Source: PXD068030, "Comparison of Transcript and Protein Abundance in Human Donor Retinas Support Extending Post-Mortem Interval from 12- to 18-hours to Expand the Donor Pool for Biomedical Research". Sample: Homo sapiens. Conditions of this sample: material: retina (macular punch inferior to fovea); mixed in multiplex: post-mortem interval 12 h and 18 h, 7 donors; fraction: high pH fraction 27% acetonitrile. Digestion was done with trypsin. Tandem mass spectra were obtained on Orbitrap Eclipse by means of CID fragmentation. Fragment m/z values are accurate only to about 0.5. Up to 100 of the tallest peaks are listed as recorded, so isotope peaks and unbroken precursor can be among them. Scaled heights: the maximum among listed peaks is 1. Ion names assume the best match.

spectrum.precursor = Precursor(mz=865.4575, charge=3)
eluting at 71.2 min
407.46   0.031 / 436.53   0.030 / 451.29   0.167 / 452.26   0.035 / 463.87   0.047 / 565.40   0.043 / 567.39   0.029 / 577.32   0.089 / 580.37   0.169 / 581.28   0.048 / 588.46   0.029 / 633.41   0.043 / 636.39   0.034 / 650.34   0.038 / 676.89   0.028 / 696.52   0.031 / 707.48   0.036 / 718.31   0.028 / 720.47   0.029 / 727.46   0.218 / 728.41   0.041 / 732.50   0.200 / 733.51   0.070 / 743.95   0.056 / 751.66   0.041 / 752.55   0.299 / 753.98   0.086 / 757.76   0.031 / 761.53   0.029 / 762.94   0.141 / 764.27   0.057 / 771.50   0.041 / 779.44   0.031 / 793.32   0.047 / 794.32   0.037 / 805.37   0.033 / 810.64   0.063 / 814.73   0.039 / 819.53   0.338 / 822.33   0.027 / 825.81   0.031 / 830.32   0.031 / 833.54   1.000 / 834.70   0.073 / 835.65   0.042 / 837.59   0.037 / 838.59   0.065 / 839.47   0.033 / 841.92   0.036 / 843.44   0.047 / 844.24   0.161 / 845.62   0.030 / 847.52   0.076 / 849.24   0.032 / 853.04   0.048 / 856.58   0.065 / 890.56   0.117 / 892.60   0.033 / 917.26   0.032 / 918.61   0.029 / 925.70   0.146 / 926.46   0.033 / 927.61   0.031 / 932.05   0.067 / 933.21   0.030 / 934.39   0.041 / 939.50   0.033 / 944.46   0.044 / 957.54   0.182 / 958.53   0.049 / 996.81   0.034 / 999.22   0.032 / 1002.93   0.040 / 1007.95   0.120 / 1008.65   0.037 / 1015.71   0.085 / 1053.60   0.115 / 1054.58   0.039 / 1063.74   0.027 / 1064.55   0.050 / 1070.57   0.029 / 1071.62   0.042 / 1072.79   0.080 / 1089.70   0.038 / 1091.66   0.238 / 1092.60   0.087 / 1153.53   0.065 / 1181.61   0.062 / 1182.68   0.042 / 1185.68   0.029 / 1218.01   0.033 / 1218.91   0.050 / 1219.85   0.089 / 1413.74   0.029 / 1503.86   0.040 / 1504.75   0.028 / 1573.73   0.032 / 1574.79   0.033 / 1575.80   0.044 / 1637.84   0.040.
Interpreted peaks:
451.29  y1+
452.26  y1+ iso1
580.37  y2+
581.28  y2+ iso1
633.41  b3+
650.34  y8++
707.48  y9++
727.46  y3+
728.41  y3+ iso1
732.50  b4+
733.51  b4+ iso1
753.98  b11-H2O++
771.50  y10++
819.53  b5+ or b12++
844.24  y11-H2O++ or y11-NH3++
853.04  y11++
856.58  y4+
890.56  b6+
925.70  b14-H2O++
932.05  y13++
939.50  y5-H2O+
957.54  y5+
958.53  y5+ iso1
1007.95  b15++
1053.60  b7+
1054.58  b7+ iso1
1070.57  y6+
1072.79  b16++
1181.61  b8+
1182.68  b8+ iso1
1185.68  y7+
1413.74  y9+
1637.84  b12+
Plausible peptides:
- [TMTpro]-TNLVSAYQNNDITEFEK[TMTpro] - confident
PTMs: a TMTpro tag on the N-terminus and a TMTpro tag on K17; Elemental formula: C102[13C]14H182N24[15N]4O38; Monoisotopic mass: 2593.3521 Da; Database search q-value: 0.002; Neutral mass: 2593.351 Da; Residues whose order the peaks leave open: T1-L3, S5-A6